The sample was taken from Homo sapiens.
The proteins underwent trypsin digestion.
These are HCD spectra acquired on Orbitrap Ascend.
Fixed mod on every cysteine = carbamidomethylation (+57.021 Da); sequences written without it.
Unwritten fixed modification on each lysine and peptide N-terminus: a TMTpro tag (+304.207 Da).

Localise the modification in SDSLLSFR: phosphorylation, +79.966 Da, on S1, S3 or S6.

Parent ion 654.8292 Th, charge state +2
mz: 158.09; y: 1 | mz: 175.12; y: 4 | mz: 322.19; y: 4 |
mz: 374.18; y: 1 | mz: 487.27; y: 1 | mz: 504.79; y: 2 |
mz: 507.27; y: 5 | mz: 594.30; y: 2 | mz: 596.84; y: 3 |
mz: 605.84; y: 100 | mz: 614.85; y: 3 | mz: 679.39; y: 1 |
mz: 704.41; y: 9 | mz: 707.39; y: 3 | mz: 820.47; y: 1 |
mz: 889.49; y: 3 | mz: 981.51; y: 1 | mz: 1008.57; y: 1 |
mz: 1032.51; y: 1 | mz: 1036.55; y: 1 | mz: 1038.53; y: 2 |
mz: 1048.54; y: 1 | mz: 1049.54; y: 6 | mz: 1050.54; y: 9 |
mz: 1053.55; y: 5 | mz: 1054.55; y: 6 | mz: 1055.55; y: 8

Fits S6, not S3: b3 at 594.30, b4 at 707.39 and b5 at 820.47. What is seen for b2 at 507.27, b3 at 594.30 and b4 at 707.39 fits S6 and does not fit S1. The modification is on S6: SDSLLS[Phospho]FR.

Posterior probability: 99%
Peak annotations: 605.84: prec-H3PO4++, 704.41: y6-H3PO4, 507.27: b2, 322.19: y2, 175.12: y1, 707.39: b4, 889.49: b6-H3PO4, 594.30: b3, 820.47: b5, 158.09: y1-NH3, 679.39: a4